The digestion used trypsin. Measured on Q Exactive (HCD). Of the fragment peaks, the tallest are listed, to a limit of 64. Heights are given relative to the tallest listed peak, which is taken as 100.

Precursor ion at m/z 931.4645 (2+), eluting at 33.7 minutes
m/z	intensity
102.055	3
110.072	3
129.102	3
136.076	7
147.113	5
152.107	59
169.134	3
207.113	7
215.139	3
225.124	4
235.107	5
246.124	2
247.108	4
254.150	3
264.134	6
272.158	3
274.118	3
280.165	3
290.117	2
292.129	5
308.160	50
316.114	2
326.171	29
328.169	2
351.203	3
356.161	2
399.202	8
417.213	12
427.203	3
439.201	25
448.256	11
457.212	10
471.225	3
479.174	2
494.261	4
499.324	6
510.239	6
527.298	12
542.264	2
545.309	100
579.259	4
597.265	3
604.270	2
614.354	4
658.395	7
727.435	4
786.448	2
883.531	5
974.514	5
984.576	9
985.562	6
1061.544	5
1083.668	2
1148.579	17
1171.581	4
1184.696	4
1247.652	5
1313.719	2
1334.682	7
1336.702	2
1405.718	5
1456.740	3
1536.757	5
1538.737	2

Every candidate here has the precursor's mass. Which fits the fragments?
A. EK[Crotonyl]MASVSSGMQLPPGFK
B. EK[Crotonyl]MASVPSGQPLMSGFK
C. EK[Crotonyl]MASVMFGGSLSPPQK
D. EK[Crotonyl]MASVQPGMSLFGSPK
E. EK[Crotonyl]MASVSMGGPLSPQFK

Answer: A

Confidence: very strong, 99%
Peak annotations: {"102.055": "a1", "129.102": "y1-H2O", "147.113": "y1", "290.117": "int(MAS)", "308.160": "b2-H2O", "326.171": "b2", "328.169": "int(K[Crotonyl]M)", "351.203": "y3", "399.202": "int(PPGF)", "439.201": "b3-H2O", "448.256": "y4", "457.212": "b3", "510.239": "b4-H2O", "545.309": "y5", "597.265": "b5-H2O", "658.395": "y6", "786.448": "y7", "974.514": "y9", "1061.544": "y10", "1148.579": "y11", "1247.652": "y12", "1334.682": "y13", "1405.718": "y14", "1536.757": "y15"}